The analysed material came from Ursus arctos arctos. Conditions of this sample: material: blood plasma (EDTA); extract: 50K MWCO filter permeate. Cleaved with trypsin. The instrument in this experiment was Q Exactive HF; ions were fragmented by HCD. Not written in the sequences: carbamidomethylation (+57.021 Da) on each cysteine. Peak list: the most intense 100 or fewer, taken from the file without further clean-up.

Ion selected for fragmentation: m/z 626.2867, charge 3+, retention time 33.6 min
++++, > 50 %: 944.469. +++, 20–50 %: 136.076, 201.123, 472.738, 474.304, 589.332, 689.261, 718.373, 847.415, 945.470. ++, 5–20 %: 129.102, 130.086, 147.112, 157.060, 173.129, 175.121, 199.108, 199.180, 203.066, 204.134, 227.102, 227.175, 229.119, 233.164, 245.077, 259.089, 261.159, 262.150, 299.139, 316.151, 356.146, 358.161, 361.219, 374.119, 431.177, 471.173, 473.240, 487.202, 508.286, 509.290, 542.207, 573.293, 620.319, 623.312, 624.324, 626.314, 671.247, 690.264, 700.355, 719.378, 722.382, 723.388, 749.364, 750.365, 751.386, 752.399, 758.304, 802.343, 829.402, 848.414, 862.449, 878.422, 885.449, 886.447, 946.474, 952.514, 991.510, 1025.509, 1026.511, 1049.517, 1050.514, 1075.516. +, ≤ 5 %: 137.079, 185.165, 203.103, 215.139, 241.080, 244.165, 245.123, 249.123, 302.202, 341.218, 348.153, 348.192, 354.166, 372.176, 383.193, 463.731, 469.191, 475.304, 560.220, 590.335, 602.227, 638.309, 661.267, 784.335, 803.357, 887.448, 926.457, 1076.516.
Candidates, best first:
- SDLDEEIMPEEDIVSR: 0.99
Modifications: none; Molecular formula: C77H125N19O33S; Theoretical neutral mass: 1875.8408 Da; Bond coverage: 14 of 15; Precursor neutral mass: 1875.838 Da; Order not shown by the fragments: S1-D2
Peak identities:
175.12: y1
199.11: internal PE-CO
201.12: internal DL-CO
203.07: b2
227.10: internal PE
229.12: internal DL
245.08: internal DE
245.12: y2-NH3
262.15: y2
316.15: b3
354.17: internal EEI-H2O
356.15: internal PEE
358.16: internal LDE
361.22: y3
372.18: internal EEI
374.12: internal DEE
431.18: b4
463.73: y8-H2O^2+
471.17: internal PEED
472.74: y8^2+
473.24: y8^2+ M+1
474.30: y4
475.30: y4 M+1
487.20: internal LDEE
542.21: b5-H2O
560.22: b5
589.33: y5
590.34: y5 M+1
661.27: a6
671.25: b6-H2O
689.26: b6
690.26: b6 M+1
700.36: y6-H2O
718.37: y6
719.38: y6 M+1
784.34: b7-H2O
802.34: b7
829.40: y7-H2O
847.42: y7
848.41: y7 M+1
926.46: y8-H2O
944.47: y8
945.47: y8 M+1
946.47: y8 M+2
1075.52: y9
1076.52: y9 M+1